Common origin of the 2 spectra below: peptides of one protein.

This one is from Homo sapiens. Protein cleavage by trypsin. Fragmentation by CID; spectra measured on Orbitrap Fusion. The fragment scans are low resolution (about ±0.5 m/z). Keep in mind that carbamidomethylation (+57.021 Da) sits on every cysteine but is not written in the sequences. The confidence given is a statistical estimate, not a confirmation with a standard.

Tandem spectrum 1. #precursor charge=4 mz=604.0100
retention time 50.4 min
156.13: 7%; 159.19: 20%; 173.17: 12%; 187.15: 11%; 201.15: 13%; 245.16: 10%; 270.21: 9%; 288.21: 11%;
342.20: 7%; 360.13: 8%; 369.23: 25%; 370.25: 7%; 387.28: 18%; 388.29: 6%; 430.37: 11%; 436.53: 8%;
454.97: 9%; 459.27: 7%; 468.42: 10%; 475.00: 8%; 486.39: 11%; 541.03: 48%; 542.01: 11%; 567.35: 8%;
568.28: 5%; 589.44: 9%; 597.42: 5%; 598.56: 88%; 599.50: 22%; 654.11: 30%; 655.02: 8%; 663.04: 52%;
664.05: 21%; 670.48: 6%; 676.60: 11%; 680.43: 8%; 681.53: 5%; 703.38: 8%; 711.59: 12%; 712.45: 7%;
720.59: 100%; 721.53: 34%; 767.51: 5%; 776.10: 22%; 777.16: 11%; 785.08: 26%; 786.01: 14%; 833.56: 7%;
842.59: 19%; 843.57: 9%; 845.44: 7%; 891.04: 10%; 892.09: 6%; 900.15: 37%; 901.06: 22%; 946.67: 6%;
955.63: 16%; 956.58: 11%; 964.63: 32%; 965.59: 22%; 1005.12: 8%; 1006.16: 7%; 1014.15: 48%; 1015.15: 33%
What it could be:
1) SVTVVEDDEDEDGDDLLHHHH: 99%
Interpreted peaks: [(720.59, "y12++"), (598.56, "y10++"), (663.04, "y11++"), (1014.15, "y17++"), (541.03, "y9++"), (900.15, "y15++"), (964.63, "y16++"), (785.08, "y13++"), (369.23, "b4-H2O"), (776.10, "y20+++ or y13-H2O++"), (159.19, "a2"), (842.59, "y14++"), (387.28, "b4"), (486.39, "b5"), (430.37, "y3"), (187.15, "b2"), (676.60, "y17+++"), (288.21, "b3"), (891.04, "y15-H2O++"), (270.21, "b3-H2O"), (454.97, "y7++"), (589.44, "y10-H2O++"), (1005.12, "y17-H2O++"), (567.35, "y4"), (680.43, "y5"), (156.13, "y1"), (845.44, "b8"), (370.25, "b4-H2O M+1"), (833.56, "y14-H2O++"), (388.29, "b4 M+1"), (597.42, "b6-H2O")]

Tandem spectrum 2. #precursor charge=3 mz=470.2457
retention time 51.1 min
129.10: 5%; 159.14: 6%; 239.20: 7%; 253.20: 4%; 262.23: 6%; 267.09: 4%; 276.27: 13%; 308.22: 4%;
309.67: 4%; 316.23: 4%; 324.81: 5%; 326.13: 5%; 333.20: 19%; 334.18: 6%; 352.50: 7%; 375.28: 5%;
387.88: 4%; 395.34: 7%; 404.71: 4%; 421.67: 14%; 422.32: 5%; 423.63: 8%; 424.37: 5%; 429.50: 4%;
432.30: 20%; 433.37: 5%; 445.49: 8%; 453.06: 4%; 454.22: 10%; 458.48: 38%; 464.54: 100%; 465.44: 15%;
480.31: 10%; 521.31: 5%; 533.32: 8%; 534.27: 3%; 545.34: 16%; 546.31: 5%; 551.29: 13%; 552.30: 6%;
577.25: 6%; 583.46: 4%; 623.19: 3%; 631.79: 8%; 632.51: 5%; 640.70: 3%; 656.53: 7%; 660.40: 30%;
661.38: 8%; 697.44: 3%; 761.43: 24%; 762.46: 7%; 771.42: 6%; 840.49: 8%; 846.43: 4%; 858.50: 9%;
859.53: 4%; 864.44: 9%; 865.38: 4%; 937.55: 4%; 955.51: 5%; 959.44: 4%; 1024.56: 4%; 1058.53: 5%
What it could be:
1) GATHSPPTDLVWK: 99%
Interpreted peaks: [(464.54, "prec-H2O+++"), (660.40, "y5"), (761.43, "y6"), (432.30, "y3"), (333.20, "y2"), (545.34, "y4"), (276.27, "b6++"), (551.29, "b6"), (454.22, "b5"), (480.31, "b10-H2O++"), (864.44, "b9"), (858.50, "y7"), (840.49, "y7-H2O"), (661.38, "y5 M+1"), (762.46, "y6 M+1"), (159.14, "immonium W"), (552.30, "b6 M+1"), (324.81, "b7++"), (433.37, "y3 M+1"), (375.28, "b8++"), (546.31, "y4 M+1"), (1058.53, "b11-H2O"), (955.51, "y8"), (859.53, "y7 M+1"), (937.55, "y8-H2O"), (1024.56, "y9-H2O"), (865.38, "b9 M+1"), (846.43, "b9-H2O"), (959.44, "b10-H2O")]

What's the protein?
Prelamin-A/C (LMNA, P02545).

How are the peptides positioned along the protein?
GATHSPPTDLVWK (503-515), SVTVVEDDEDEDGDDLLHHHH (546-566).

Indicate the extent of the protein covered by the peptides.
The peptides include 34 of the 664 residues of the protein (5%).